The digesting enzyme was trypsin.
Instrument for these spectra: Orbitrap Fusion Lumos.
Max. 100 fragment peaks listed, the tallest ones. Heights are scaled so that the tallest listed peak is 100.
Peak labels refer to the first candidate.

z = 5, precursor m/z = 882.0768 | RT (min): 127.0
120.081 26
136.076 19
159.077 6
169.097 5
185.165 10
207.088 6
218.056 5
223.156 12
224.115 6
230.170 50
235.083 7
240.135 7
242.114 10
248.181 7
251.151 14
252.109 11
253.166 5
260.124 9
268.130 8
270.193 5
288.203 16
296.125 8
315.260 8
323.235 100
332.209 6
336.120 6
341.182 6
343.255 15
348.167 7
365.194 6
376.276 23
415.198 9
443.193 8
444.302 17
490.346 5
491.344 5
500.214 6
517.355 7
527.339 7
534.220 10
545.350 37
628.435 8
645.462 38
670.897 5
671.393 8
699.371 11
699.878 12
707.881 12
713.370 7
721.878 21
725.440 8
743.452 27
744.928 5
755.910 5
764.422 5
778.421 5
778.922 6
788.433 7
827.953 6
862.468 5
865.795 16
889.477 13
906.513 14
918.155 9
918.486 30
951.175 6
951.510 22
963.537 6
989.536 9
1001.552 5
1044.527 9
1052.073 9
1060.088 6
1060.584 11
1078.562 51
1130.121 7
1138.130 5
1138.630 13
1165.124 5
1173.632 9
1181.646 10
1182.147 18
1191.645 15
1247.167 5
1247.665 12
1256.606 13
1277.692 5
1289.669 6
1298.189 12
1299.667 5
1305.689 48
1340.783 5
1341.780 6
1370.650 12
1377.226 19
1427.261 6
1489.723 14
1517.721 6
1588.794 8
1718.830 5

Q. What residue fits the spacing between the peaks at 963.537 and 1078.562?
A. It works out to 115.025, which fits aspartate (D) (residue mass 115.027).

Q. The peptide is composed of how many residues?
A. Residue count: 36.

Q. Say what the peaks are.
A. 376.276 y1+, 645.462 y3+, 323.235 y3++, 1340.783 y10+, 670.897 y10++, 1060.088 y16++, 1138.130 y18++, 1181.646 y19++, 1247.167 y20++, 918.155 y23+++, 951.175 y24+++, 343.255 b1+, 444.302 b2+, 545.350 b3+, 743.452 b5+, 906.513 b6+, 963.537 b7+, 1078.562 b8+, 1191.645 b9+, 1305.689 b10+, 721.878 b11++, 778.421 b12++, 827.953 b13++, 628.435 y3-NH3+, 527.339 b3-H2O+, 725.440 b5-H2O+, 1173.632 b9-H2O+, 713.370 b11-NH3++, 862.468 b14-H2O++, 315.260 a1+, 517.355 a3+, 1277.692 a10+, 159.077 int(SA), 223.156 int(HL-CO), 224.115 int(NH-CO), 242.114 int(SAT-H2O), 251.151 int(HL), 252.109 int(NH), 260.124 int(SAT), 270.193 int(LR), 336.120 int(YGD), 365.194 int(LNH), 534.220 int(PTYGD), 120.081 immonium F, 136.076 immonium Y, 230.170 intact tag, 671.393 y10++ iso1, 778.922 b12++ iso1, 918.486 y23+++ iso1, 1060.584 y16++ iso1, 1138.630 y18++ iso1, 1182.147 y19++ iso1, 1247.665 y20++ iso1, 1341.780 y10+ iso1

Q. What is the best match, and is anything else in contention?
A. [TMT6plex]-LTTPTYGDLNHLVSATMSGVTTC[Carbamidomethyl]LRFPGQLNADLRK[TMT6plex] (confidence 99%)